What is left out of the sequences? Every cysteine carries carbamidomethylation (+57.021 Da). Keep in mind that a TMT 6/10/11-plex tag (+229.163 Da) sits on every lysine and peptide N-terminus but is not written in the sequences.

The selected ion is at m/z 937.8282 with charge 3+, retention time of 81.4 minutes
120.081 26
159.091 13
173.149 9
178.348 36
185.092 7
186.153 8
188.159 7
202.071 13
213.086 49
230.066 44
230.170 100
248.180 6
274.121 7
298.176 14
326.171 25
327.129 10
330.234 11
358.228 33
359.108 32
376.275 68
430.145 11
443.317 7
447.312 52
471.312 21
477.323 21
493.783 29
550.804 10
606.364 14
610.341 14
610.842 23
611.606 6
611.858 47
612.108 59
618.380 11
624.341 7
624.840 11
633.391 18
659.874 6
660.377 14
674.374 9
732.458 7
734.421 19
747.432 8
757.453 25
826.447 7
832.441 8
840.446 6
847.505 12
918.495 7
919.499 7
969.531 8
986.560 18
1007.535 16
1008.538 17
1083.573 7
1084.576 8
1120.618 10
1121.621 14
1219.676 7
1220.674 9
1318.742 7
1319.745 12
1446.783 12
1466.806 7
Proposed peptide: QIFRPDNFVFGQSGAGNNWAK, very high, 99%
Modified residues: only the fixed ones; Backbone bonds with an ion: 11 of 20; Observed mass: 2810.463 Da; Termini: one end was not made by the enzyme; Residues the ladder does not order: R4-D6, V9-A15, G16-N17
Explained peaks:
ion	m/z
immonium F	120.081
immonium W	159.091
tag ion	230.170
int(PDN)	327.129
a1	330.234
b1	358.228
y1	376.275
a2	443.317
y2	447.312
b2	471.312
b6 2+	493.783
b7 2+	550.804
b3	618.380
b8 2+	624.341
y3	633.391
y4	747.432
b4-NH3	757.453
y6	918.495
y6 M+1	919.499
b6-NH3	969.531
b6	986.560
b7-NH3	1083.573
b7-NH3 M+1	1084.576

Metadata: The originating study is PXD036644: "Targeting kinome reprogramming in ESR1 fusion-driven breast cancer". The study covers Homo sapiens and Mus musculus. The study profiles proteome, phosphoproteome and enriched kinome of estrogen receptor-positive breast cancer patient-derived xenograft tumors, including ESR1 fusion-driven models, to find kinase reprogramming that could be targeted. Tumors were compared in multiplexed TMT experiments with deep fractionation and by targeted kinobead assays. Sample conditions: material: patient-derived xenograft tumor; clinical group: ER-positive breast cancer; fraction: 05. The peptides come from proteins digested with trypsin. The spectra come from LTQ Orbitrap, and fragmentation was by HCD.